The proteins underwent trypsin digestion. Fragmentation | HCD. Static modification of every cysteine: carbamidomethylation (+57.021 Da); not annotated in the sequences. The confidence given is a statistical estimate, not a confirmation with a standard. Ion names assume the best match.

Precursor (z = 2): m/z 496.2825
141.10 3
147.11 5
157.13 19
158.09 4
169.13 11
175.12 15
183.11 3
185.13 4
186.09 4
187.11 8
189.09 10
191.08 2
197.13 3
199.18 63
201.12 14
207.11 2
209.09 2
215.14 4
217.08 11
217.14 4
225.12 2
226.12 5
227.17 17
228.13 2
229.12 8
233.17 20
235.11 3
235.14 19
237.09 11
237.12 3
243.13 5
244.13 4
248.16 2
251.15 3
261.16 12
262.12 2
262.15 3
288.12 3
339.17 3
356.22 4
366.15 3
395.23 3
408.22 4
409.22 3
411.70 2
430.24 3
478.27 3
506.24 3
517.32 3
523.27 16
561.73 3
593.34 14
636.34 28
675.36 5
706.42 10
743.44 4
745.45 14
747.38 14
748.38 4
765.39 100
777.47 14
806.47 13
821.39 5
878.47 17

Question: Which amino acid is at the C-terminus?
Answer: Arginine, symbol R.

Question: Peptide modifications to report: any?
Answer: No, nothing to report.

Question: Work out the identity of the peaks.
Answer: y_1-NH3 (158.09) | y_1 (175.12) | a_2 (199.18) | FS-CO internal (207.11) | IE-CO internal (215.14) | b_2 (227.17) | LN internal (228.13) | FS internal (235.11) | IE internal (243.13) | NF internal (262.12) | y_2 (262.15) | b_3 (356.22) | y_3 (409.22) | y_4-NH3 (506.24) | y_4 (523.27) | y_5 (636.34) | y_6-H2O (747.38) | y_6-NH3 (748.38) | y_6 (765.39) | y_7 (878.47)

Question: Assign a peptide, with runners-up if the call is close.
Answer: LIELNFSR [very strong]

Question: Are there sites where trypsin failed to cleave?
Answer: Zero missed sites.